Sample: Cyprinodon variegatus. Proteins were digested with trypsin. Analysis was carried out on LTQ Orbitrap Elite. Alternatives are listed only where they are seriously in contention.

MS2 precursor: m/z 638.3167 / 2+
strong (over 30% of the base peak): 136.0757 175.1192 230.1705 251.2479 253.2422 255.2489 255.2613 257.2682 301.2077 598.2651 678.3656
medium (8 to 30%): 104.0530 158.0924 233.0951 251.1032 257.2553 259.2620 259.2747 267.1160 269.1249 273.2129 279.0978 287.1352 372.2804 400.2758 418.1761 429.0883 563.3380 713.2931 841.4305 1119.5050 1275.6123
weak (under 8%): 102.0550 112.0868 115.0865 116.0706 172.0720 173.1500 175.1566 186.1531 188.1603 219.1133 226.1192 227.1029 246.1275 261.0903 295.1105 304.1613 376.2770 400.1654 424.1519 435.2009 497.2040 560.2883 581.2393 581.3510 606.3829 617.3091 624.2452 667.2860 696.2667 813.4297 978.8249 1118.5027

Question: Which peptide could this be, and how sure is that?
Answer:
1. [+229.1629]-AVYN[+0.9840]YMER - 99%

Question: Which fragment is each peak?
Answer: 175.1192 -> y1 +R, 304.1613 -> y2 +E, 435.2009 -> y3 +M, 598.2651 -> y4 +Y, 713.2931 -> y5 +N[+0.9840], 301.2077 -> b1 +[+229.1629]-A, 400.2758 -> b2 +V, 563.3380 -> b3 +Y, 678.3656 -> b4 +N[+0.9840], 841.4305 -> b5 +Y, 158.0924 -> y1-NH3, 287.1352 -> y2-NH3, 418.1761 -> y3-NH3, 581.2393 -> y4-NH3, 696.2667 -> y5-NH3, 273.2129 -> a1, 372.2804 -> a2, 813.4297 -> a5, 233.0951 -> ME-CO internal, 251.1032 -> YN[+0.9840]-CO internal, 261.0903 -> ME internal, 267.1160 -> YM-CO internal, 279.0978 -> YN[+0.9840] internal, 295.1105 -> YM internal, 424.1519 -> YME internal, 102.0550 -> imm(E), 104.0530 -> imm(M), 112.0868 -> imm(R-NH3), 136.0757 -> imm(Y), 230.1705 -> tag ion